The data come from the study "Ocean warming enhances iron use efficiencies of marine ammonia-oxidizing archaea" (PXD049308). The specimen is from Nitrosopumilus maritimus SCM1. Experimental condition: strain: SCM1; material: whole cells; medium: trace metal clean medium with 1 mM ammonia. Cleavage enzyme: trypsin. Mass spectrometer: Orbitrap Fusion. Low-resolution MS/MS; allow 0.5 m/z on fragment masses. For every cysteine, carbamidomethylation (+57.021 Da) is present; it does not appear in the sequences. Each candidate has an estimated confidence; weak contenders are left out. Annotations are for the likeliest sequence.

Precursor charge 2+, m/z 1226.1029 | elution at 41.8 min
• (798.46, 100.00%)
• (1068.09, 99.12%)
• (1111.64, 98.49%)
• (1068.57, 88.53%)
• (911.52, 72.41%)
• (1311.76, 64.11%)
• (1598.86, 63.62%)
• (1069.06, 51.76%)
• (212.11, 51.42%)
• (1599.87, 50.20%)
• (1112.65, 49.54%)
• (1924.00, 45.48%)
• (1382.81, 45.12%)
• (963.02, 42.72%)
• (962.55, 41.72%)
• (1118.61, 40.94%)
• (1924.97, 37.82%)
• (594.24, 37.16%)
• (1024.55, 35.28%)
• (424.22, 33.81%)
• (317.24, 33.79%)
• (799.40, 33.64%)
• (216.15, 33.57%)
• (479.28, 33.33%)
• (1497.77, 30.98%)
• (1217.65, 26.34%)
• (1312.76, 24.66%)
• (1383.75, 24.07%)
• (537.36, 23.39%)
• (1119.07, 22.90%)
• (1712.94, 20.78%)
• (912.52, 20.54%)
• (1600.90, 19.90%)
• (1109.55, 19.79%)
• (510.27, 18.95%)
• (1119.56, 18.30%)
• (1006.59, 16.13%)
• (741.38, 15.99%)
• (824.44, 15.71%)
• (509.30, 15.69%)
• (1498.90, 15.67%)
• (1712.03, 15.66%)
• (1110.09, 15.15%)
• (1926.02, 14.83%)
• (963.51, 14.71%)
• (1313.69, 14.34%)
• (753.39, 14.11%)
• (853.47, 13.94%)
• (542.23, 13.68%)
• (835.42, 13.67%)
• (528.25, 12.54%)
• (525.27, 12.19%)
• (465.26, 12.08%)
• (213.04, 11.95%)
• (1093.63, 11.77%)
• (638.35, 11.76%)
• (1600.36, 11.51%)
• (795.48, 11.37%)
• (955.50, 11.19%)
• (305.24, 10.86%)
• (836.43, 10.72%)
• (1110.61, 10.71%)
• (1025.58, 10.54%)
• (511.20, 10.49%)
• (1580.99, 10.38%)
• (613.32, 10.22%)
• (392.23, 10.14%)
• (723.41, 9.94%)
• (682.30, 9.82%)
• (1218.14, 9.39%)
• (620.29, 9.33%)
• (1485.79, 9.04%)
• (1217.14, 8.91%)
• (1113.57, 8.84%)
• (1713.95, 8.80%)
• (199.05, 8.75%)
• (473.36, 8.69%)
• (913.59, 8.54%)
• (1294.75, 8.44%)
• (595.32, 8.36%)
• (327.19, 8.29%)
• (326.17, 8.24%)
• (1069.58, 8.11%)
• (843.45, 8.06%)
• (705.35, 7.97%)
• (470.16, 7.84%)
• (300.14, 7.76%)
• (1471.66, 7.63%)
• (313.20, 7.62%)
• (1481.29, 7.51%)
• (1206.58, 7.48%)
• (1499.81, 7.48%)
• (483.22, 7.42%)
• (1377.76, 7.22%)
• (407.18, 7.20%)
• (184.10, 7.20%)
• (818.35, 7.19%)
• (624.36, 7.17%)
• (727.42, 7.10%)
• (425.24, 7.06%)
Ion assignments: 798.46: y8, 1068.09: y21++, 1111.64: y11, 911.52: y9, 1311.76: y13, 1598.86: y16, 1599.87: y16 13C, 1112.65: y11 13C, 1924.00: y19, 1382.81: y14, 962.55: y19++, 1118.61: y22++, 1924.97: y19 13C, 594.24: y6, 1024.55: y10, 317.24: b3, 799.40: y8 13C, 216.15: b2, 479.28: y5, 1497.77: y15, 1312.76: y13 13C, 1383.75: y14 13C, 912.52: y9 13C, 510.27: b5-H2O, 1006.59: y10-H2O, 741.38: y7, 1498.90: y15 13C, 1712.03: y17, 853.47: b8, 835.42: b8-H2O, 528.25: b5, 1093.63: y11-H2O, 305.24: y3, 1025.58: y10 13C, 392.23: y4, 723.41: y7-H2O or b7-NH3, 1217.14: precursor-H2O++, 199.05: b2-NH3, 1294.75: y13-NH3, 595.32: y6 13C, 1069.58: b10, 300.14: b3-NH3, 1206.58: y12-H2O
Possible peptides:
1) SQTPNPDITDASISLLGFDSSSAK 0.99
Mods: none
Chemical formula: C104H167N27O41
Theoretical neutral mass: 2450.1813 Da
Bond coverage: 17 of 23
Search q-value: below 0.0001
Residues the ladder does not order: S1-Q2, P4-N5, P6-D7, S12-I13, S22-K24